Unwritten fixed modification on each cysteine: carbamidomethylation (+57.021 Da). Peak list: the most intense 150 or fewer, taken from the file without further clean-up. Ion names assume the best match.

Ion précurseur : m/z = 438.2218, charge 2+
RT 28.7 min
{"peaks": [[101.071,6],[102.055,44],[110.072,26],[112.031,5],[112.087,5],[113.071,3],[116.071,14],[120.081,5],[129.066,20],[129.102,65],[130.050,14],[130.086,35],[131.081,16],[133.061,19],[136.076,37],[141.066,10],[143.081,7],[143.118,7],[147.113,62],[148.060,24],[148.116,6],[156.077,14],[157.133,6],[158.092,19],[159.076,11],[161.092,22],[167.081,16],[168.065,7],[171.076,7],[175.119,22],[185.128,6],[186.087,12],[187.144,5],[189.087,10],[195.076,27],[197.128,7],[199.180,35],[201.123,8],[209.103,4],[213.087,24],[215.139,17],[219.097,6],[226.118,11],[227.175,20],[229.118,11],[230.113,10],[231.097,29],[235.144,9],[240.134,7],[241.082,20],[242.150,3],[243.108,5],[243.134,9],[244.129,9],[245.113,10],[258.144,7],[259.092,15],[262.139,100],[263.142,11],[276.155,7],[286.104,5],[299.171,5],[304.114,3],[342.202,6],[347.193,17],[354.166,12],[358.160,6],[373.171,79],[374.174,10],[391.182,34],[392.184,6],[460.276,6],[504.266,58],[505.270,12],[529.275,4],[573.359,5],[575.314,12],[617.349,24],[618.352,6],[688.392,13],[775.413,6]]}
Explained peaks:
y1 +K: 147.113
y2 +D: 262.139
y3 +E: 391.182
y4 +L: 504.266
y5 +L: 617.349
b2 +EE: 259.092
y1-H2O: 129.102
y1-NH3: 130.086
y2-H2O: 244.129
y2-NH3: 245.113
y3-H2O: 373.171
b2-H2O: 241.082
b3-H2O: 354.166
a1: 102.055
a2: 231.097
internal LL-CO: 199.180
internal EL-CO: 215.139
internal LL: 227.175
internal EL: 243.134
internal LED: 358.160
y1 13C: 148.116
y2 13C: 263.142
y3-H2O 13C: 374.174
y3 13C: 392.184
y4 13C: 505.270
y5 13C: 618.352
Peptide: EELLEDK
Reliability: very strong, 99%
Monoisotopic mass: 874.4284 Da | Precursor error: +0.8 ppm | Explained intensity: 55% | Backbone bonds with an ion: 5 of 6 | Precursor neutral mass: 874.429 Da | Order taken from the database: none

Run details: Organism of origin: Synechococcus elongatus PCC 7942 = FACHB-805. Sample conditions: strain: PCC 7942; material: isolated thylakoid membranes; genotype: wild type; medium: BG11; treatment: growth light (40 µmol photons m-2 s-1); time: 14 days. Cleavage enzyme: trypsin. MS used: Q Exactive.